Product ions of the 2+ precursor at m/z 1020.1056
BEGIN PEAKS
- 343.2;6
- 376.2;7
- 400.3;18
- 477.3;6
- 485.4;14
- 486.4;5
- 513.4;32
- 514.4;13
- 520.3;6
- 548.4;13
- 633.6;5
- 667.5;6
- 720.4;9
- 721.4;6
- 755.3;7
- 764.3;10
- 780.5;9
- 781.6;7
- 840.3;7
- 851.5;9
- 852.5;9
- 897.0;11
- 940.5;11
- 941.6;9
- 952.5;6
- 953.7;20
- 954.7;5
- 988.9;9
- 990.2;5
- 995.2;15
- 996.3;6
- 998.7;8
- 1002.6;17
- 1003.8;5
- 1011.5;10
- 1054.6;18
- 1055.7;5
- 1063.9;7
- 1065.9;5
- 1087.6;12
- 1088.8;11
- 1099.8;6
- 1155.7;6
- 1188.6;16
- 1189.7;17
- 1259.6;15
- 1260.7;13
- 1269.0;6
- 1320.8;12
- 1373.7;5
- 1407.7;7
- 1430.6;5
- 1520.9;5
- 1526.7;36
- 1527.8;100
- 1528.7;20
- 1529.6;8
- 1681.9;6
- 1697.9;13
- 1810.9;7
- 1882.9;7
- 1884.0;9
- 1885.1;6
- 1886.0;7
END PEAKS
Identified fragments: {"y1 +K(+229.16)": 376.2, "y3 +SG": 520.3, "y4 +L": 633.6, "y5 +S": 720.4, "y7 +GY": 940.5, "y8 +F": 1087.6, "y9 +T": 1188.6, "y10 +A": 1259.6, "y13 +PGL": 1526.7, "y13^2+": 764.3, "b1 +(+229.16)-L": 343.2, "b2 +G": 400.3, "b3 +L": 513.4, "b5 +PG": 667.5, "b6 +L": 780.5, "b7 +A": 851.5, "b8 +T": 952.5, "b9 +F": 1099.8, "a3": 485.4, "b3 isotope": 514.4, "y5 isotope": 721.4, "y10 isotope": 1260.7}
Possible peptides:
1) (+229.16)-LGLPGLATFGYSLSGK(+229.16) | 0.99
Monoisotopic mass: 2038.1869 Da
Mass error: +4.8 ppm
Protein match: Integrin alpha-3 (Itga3, Q62470)
Protein's organism: Mus musculus
Observed mass: 2038.197 Da
Order not shown by the fragments: P4-G5, G10-Y11, S14-G15

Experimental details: Source organism: Mus musculus. Proteolysis: trypsin. These are CID spectra acquired on LTQ Orbitrap Velos. Fragment m/z values are accurate only to about 0.5.